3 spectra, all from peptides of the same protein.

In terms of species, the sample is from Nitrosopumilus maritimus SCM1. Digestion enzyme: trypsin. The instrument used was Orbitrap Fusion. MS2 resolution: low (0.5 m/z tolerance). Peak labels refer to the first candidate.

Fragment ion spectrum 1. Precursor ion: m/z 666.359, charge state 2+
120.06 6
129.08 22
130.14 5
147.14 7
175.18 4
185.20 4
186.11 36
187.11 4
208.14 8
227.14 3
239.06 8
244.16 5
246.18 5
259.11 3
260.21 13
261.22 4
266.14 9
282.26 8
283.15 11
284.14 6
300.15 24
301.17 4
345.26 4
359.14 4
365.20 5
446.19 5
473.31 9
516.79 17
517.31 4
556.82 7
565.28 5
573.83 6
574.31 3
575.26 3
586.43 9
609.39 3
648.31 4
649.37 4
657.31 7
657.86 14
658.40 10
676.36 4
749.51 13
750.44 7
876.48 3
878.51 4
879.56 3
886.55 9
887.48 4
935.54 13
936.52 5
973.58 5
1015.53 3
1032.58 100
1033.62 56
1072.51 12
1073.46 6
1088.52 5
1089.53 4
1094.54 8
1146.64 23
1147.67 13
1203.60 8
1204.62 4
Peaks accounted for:
175.18: y1
186.11: b2
246.18: y2
282.26: b3-H2O
283.15: b3-NH3
300.15: b3
345.26: y3
473.31: y4
516.79: y9(2+)
565.28: b6-H2O
573.83: y10(2+)
586.43: y5
749.51: y6
750.44: y6 13C
878.51: y7
935.54: y8
936.52: y8 13C
1015.53: y9-NH3
1032.58: y9
1033.62: y9 13C
1146.64: y10
1147.67: y10 13C
Peptide call: GKNPGEYIQVAR
Match confidence: 99%

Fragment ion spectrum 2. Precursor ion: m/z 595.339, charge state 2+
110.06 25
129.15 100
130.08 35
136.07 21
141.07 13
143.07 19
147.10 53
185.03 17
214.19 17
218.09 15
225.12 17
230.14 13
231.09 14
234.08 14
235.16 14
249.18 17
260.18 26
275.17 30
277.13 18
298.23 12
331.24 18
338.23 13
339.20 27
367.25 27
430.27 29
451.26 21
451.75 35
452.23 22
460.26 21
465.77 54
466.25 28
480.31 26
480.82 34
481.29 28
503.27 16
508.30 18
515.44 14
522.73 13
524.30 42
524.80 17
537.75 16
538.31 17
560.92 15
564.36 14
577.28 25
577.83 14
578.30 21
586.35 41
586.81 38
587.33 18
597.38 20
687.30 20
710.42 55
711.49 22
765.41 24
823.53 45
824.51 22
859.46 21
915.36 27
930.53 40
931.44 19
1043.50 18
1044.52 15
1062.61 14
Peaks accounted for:
110.06: Imm-H
129.15: y1-H2O
143.07: b2
147.10: y1
230.14: b3
260.18: y2
331.24: y3
339.20: a4
367.25: b4
460.26: y4
465.77: b9(2+)
480.31: b5
480.82: y8(2+)
524.30: y9(2+)
586.35: p-H2O(2+)
597.38: y5
710.42: y6
711.49: y6 13C
823.53: y7
824.51: y7 13C
859.46: b8
930.53: b9
931.44: b9 13C
1043.50: b10
1044.52: b10 13C
Peptide call: AASHIIHEAIK
Match confidence: 99%

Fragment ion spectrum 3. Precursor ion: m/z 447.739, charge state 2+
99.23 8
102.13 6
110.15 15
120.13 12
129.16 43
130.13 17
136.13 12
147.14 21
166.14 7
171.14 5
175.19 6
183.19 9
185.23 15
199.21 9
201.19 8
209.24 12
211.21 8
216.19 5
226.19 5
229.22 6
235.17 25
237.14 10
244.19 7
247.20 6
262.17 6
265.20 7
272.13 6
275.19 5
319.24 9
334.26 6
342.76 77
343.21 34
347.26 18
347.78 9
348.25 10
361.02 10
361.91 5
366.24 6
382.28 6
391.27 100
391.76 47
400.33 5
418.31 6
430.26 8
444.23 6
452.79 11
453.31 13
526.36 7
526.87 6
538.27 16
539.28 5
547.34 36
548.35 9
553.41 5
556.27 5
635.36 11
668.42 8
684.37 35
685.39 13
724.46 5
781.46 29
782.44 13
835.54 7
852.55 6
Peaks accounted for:
110.15: Imm-H
129.16: y1-H2O
147.14: y1
183.19: a2
211.21: b2
244.19: y2-H2O
262.17: y2
319.24: y3
342.76: y6(2+)
391.27: y7(2+)
547.34: y5
548.35: y5 13C
684.37: y6
685.39: y6 13C
781.46: y7
782.44: y7 13C
Peptide call: IPHVEGDK
Match confidence: 99%

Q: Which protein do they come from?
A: Pyridoxal-5'-phosphate-dependent protein beta subunit (Nmar_1517, A9A4V9).

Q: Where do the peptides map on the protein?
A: IPHVEGDK (23-30), AASHIIHEAIK (80-90), GKNPGEYIQVAR (502-513).

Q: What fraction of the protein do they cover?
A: Covered residues: 31/514 (6%).